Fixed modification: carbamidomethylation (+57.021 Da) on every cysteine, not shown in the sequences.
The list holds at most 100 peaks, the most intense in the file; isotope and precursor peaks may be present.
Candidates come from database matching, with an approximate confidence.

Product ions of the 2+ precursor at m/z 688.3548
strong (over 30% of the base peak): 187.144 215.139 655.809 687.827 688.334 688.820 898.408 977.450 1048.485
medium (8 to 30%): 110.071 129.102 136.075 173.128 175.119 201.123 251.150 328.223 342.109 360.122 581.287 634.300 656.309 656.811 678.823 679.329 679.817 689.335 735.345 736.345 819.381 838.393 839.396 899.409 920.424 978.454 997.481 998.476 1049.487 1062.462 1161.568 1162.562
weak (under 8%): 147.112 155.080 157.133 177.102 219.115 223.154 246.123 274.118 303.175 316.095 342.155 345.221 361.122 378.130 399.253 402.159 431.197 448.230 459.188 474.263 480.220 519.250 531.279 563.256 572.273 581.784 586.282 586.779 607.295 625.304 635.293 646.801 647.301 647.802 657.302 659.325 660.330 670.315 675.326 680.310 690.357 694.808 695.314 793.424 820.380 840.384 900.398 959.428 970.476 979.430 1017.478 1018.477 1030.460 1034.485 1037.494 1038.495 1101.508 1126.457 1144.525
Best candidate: TLLAGTCQEVQR
Match confidence: 99%
Not ruled out: none found
Source protein: Transmembrane protein 109 (F2P81_007621, A0A6A4SVW0); Organism: Scophthalmus maximus
Interpreted peaks:
m/z 977.450: y8
m/z 215.139: b2
m/z 1048.485: y9
m/z 187.144: a2
m/z 1161.568: y10
m/z 1049.487: y9 M+1
m/z 978.454: y8 M+1
m/z 175.119: y1
m/z 819.381: y6
m/z 328.223: b3
m/z 1162.562: y10 M+1
m/z 920.424: y7
m/z 581.287: y10++
m/z 820.380: y6 M+1
m/z 959.428: y8-H2O
m/z 1030.460: y9-H2O
m/z 303.175: y2
m/z 480.220: y8-H2O++
m/z 581.784: y10++ M+1

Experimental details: Sample organism: Scophthalmus maximus. Conditions of this sample: material: liver lipid droplets; time: 48 hours post-injection; treatment: PBS injection (control). For digestion, trypsin was used. Instrument used: Q Exactive HF. Fragmentation used: HCD.